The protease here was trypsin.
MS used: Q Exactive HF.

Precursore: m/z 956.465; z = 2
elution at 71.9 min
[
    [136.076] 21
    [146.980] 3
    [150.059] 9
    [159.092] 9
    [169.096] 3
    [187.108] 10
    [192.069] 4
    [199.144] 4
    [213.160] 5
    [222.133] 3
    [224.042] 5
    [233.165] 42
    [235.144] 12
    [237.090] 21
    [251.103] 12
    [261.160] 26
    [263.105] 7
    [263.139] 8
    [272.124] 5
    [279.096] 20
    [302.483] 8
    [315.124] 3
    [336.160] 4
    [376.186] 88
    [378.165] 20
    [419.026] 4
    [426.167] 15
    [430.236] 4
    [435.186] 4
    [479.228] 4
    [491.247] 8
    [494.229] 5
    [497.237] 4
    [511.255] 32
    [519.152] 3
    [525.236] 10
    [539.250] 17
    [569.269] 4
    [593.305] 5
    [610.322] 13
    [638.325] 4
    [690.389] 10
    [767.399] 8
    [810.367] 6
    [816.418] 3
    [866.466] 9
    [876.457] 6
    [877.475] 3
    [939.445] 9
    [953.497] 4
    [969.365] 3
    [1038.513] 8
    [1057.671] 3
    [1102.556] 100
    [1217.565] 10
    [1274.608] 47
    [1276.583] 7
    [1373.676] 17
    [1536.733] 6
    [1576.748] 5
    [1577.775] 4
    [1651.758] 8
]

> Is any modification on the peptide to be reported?
No.

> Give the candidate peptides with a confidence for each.
LFDYVGDPEADRVVVSM
Assignment confidence: near certain

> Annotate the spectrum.
imm Y (136.08), y1 (150.06), VS-H2O internal (169.10), VS internal (187.11), VV internal (199.14), a2 (233.17), YV-CO internal (235.14), y2 (237.09), DY-CO internal (251.10), b2 (261.16), FD internal (263.11), YV internal (263.14), VGD internal (272.12), DY internal (279.10), y3 (336.16), b3 (376.19), DYV internal (378.17), FDY internal (426.17), DYVG internal (435.19), a4 (511.26), FDYV internal (525.24), b4 (539.25), PEADR internal (569.27), a5 (610.32), b5 (638.33), y6 (690.39), b7 (810.37), y8 (876.46), y10 (1102.56), y11 (1217.57), y12 (1274.61), y13 (1373.68), y14 (1536.73), b14 (1576.75), y15 (1651.76)

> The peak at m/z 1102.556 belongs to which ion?
The annotation at m/z 1102.556 is y10, which stands for the last 10 residues (PEADRVVVSM), charge 1+.

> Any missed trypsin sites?
Yes; the enzyme missed 1, after R12.

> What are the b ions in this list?
b2, b3, b4, b5, b7 and b14.

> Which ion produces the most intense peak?
The peak at m/z 1102.556 is assigned to y10, which represents the last 10 residues (PEADRVVVSM), charge 1+.